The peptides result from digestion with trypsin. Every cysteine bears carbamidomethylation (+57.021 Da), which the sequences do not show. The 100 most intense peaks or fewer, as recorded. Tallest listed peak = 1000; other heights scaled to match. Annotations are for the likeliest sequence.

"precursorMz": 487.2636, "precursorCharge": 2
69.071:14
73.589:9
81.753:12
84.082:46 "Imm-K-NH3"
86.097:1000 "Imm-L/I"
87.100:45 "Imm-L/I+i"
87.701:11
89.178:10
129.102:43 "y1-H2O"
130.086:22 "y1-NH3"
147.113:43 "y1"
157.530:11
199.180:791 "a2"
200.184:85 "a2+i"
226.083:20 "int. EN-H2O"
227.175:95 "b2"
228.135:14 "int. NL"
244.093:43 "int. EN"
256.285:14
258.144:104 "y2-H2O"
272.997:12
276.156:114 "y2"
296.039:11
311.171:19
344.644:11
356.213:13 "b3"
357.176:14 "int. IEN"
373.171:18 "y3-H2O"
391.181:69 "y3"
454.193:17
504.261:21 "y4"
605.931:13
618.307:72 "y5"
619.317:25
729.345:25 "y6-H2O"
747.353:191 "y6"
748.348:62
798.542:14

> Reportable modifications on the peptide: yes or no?
Nope.

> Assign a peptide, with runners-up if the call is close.
LIENLDEK
ID confidence: confident, 99%
Alternative assignments: n/a

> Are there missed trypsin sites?
Missed sites: 0.

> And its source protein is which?
Trigger factor (tig, P56420, Helicobacter pylori), residues 297 to 304.